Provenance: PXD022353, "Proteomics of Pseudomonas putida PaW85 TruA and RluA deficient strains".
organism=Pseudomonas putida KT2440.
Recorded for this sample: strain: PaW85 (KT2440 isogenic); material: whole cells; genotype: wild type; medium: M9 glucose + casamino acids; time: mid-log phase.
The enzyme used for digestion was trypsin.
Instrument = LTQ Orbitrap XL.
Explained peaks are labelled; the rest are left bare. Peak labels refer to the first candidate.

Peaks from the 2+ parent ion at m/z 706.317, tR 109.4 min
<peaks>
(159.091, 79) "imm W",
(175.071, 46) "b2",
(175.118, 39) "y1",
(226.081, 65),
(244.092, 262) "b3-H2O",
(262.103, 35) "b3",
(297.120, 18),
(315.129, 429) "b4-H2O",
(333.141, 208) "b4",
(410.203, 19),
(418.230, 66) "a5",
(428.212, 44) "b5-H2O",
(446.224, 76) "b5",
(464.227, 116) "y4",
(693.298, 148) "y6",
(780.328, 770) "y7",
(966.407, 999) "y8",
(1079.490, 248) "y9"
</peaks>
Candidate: SSSALWSNDSMAR
Assignment confidence: 99%
PTMs: none; Monoisotopic mass: 1410.6198 Da; Backbone bonds with an ion: 8 of 12; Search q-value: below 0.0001; Protein: Outer membrane protein assembly factor BamB (bamB, Q88PJ4); Neutral mass: 1410.619 Da